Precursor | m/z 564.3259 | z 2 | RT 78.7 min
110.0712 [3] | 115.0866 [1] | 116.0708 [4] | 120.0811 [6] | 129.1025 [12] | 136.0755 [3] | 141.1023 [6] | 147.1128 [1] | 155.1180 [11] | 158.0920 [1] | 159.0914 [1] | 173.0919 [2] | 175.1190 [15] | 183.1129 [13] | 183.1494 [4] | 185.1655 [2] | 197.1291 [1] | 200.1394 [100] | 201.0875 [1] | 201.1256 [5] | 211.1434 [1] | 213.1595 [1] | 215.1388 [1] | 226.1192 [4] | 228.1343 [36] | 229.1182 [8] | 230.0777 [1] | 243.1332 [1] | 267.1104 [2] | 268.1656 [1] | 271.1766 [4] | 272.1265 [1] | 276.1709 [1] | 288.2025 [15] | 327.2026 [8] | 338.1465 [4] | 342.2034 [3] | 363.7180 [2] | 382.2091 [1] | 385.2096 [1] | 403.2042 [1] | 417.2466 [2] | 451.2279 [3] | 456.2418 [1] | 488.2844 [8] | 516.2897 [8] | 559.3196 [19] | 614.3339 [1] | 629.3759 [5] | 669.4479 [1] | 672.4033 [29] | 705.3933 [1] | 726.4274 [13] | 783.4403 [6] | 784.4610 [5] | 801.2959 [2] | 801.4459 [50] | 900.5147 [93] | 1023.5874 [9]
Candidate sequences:
1. NIVELAAELR 99%
Error: +2.3 ppm
Share of listed intensity explained: 75%
Cleavages seen: 8 of 9
Organism: Solanum lycopersicum
Neutral mass: 1126.637 Da
Residues the ladder does not order: N1-I2
Annotated peaks: [(175.1190, "y1+"), (288.2025, "y2+"), (417.2466, "y3+"), (488.2844, "y4+"), (559.3196, "y5+"), (672.4033, "y6+"), (801.4459, "y7+"), (900.5147, "y8+"), (228.1343, "b2+"), (327.2026, "b3+"), (456.2418, "b4+"), (158.0920, "y1-NH3+"), (271.1766, "y2-NH3+"), (783.4403, "y7-H2O+"), (200.1394, "a2+"), (173.0919, "internal AE-CO"), (185.1655, "internal IV-CO"), (201.0875, "internal AE"), (213.1595, "internal IV"), (215.1388, "internal EL-CO"), (229.1182, "internal VE"), (243.1332, "internal EL"), (272.1265, "internal AAE"), (342.2034, "internal IVE"), (385.2096, "internal ELAA")]

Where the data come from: The sample analysed here came from Solanum lycopersicum. Recorded for this sample: strain: Micro-Tom; material: stamens from 10 mm floral buds. The digestion used trypsin. Acquisition was done on Q Exactive.